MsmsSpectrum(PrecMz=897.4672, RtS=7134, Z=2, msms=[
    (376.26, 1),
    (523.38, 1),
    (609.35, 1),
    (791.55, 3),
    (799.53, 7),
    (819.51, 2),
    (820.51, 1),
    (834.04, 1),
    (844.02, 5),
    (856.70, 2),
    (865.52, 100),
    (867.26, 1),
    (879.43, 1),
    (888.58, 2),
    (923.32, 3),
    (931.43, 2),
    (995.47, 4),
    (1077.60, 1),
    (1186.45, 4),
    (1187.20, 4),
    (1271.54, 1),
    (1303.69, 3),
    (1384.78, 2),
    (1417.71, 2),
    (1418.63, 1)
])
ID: (tmt)-M(ox)NPEYDYLFK(tmt)
Confidence: fairly confident, 90%
Modifications: a TMT 6/10/11-plex tag on the N-terminus, oxidation on M1 and a TMT 6/10/11-plex tag on K10
Formula: C78[13C]8H126N14[15N]2O23S
Theoretical neutral mass: 1792.9112 Da
Precursor mass error: +4.8 ppm
Cleavages seen: 4 of 9
Residues whose order the peaks leave open: M1-N2, P3-D6, Y7-L8
Fragment matches: y1 (376.26), y2 (523.38), y4 (799.53), b6 (995.47), b8 (1271.54), y8 (1303.69)

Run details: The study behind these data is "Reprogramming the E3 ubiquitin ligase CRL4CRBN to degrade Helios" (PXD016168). Sample from Homo sapiens. Experimental condition: run type: fraction series; strain: Jurkat; material: cells; health: T-cell acute lymphoblastic leukemia cell line; time: 4 hours; tmt channels: vehicle (DMSO) x3, ALV1 1 µM, ALV2 1 µM; fraction: 3. Cleavage enzyme: trypsin. The peptide ions were fragmented by CID; the mass spectrometer was Orbitrap Fusion Lumos. MS2 resolution: low (0.5 m/z tolerance).